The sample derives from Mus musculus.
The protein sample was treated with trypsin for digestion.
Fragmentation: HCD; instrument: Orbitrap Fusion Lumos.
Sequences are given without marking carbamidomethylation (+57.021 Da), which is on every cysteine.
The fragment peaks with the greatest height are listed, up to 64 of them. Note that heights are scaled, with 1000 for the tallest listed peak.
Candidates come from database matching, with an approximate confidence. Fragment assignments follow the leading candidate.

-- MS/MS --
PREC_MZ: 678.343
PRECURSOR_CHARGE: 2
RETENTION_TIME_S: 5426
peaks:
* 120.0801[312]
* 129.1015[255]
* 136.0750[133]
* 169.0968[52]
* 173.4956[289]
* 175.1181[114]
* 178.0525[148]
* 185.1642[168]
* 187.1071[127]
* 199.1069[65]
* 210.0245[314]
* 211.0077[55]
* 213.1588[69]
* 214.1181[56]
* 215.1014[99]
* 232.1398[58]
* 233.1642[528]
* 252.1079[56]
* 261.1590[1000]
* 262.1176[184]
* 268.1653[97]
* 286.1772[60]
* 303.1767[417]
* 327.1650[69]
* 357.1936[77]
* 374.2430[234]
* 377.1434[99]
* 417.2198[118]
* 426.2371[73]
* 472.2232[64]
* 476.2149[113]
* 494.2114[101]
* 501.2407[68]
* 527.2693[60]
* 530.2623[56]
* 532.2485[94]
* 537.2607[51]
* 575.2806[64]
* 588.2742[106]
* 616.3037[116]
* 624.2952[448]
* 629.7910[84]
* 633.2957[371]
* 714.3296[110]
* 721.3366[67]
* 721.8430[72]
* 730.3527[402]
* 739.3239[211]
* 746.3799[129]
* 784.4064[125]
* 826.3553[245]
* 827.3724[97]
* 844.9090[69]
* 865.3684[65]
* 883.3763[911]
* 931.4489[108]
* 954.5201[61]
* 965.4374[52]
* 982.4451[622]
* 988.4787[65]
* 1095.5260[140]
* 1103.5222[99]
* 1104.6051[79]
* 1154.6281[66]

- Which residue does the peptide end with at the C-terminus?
  It is arginine (R).

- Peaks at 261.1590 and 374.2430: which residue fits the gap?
  gap=113.0840; residue=leucine or isoleucine (L/I); residue mass=113.0841

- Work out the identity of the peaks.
  120.0801 → imm. F
175.1181 → y1
185.1642 → int. IV-CO
213.1588 → int. IV
233.1642 → a2
261.1590 → b2
374.2430 → b3
537.2607 → y5
624.2952 → y6
739.3239 → y7
826.3553 → y8
865.3684 → y9-H2O
883.3763 → y9
982.4451 → y10
1095.5260 → y11

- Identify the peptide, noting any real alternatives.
  LFIVGSN[Deamidated]SSSSTR
Match confidence: confident, 99%
Lower-ranked matches: none

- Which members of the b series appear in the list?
  b2 and b3.

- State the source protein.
  Glutamate--cysteine ligase regulatory subunit (Gclm, O09172), residues 95 to 107.

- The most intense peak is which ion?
  The signal at m/z 261.1590 is annotated b2: the first 2 residues (LF), charge 1+.

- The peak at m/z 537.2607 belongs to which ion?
  The signal at m/z 537.2607 corresponds to y5, namely the last 5 residues (SSSTR), charge 1+.